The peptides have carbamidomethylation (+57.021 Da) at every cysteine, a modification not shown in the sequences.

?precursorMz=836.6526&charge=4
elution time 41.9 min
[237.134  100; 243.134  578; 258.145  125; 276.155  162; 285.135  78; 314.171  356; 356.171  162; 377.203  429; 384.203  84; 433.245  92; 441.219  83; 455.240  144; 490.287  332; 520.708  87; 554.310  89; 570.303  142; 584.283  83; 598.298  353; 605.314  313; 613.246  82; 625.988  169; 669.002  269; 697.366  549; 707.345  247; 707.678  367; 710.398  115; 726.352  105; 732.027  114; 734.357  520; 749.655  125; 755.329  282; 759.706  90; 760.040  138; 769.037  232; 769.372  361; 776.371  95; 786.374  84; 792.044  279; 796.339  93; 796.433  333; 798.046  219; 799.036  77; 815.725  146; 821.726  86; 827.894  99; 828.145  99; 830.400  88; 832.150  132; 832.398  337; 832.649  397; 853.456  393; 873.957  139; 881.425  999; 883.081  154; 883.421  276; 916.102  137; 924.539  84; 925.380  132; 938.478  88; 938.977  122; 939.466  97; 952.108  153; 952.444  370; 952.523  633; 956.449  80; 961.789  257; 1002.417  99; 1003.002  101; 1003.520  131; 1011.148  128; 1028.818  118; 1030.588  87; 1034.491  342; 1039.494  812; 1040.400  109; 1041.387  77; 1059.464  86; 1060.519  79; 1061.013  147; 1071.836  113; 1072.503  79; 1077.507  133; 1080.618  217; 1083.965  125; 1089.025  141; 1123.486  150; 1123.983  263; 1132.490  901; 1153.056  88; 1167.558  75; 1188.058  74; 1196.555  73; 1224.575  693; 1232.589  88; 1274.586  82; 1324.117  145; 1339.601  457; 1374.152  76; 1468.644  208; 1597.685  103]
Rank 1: LEAFHVVGVKPGFNNHEEN(deam)GQSAFEDITEK, probability 99%
PTMs: deamidation on N19
Elemental formula: C148H219N39O50
Monoisotopic mass: 3342.5793 Da
Error: +0.6 ppm
Explained intensity: 82%
Bond coverage: 24 of 29
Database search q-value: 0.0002
Protein match: Alkyl hydroperoxide reductase C (H16_A1460, Q0KBM6)
Position in protein: 8-37
Organism: Cupriavidus necator
Residues whose order the peaks leave open: G12-H16, E29-K30
Fragment matches: 276.155 [y2], 377.203 [y3], 490.287 [y4], 605.314 [y5], 734.357 [y6], 881.425 [y7], 441.219 [y7(2+)], 1039.494 [y9], 1167.558 [y10], 584.283 [y10(2+)], 1224.575 [y11], 1339.601 [y12], 1468.644 [y13], 1597.685 [y14], 1083.965 [y19(2+)], 1132.490 [y20(2+)], 755.329 [y20(3+)], 1274.586 [y23(2+)], 1324.117 [y24(2+)], 883.081 [y24(3+)], 916.102 [y25(3+)], 961.789 [y26(3+)], 1034.491 [y28(3+)], 1077.507 [y29(3+)], 243.134 [b2], 314.171 [b3], 598.298 [b5], 697.366 [b6], 796.433 [b7], 853.456 [b8], 952.523 [b9], 1080.618 [b10], 873.957 [b16(2+)], 938.478 [b17(2+)], 625.988 [b17(3+)], 1003.002 [b18(2+)], 669.002 [b18(3+)], 1060.519 [b19(2+)], 707.345 [b19(3+)], 1089.025 [b20(2+)], 726.352 [b20(3+)], 1153.056 [b21(2+)], 769.037 [b21(3+)], 798.046 [b22(3+)], 821.726 [b23(3+)], 952.108 [b26(3+)], 258.145 [y2-H2O], 237.134 [y4-NH3(2+)], 1123.486 [y20-H2O(2+)], 1123.983 [y20-NH3(2+)], 1188.058 [b22-NH3(2+)], 570.303 [a5], 832.150 [precursor-H2O(4+)], 832.398 [precursor-NH3(4+)], 285.135 [internal FH], 356.171 [internal AFH], 384.203 [internal FHV], 455.240 [internal AFHV], 707.678 [b19(3+) M+1], 769.372 [b21(3+) M+1], 832.649 [precursor-NH3(4+) M+1], 883.421 [y24(3+) M+1], 938.977 [b17(2+) M+1], 952.444 [b26(3+) M+1], 1061.013 [b19(2+) M+1]

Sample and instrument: The sample material stems from Cupriavidus necator H16. Conditions of this sample: strain: H16 (DSM 428); genome: GCA_000009285.2; material: whole cells; setting: chemostat steady state; medium: minimal medium, ammonium limitation (fructose carbon source); dilution rate: 0.25 per hour. Digestion protease: trypsin. Spectra were recorded on Q Exactive HF using HCD fragmentation.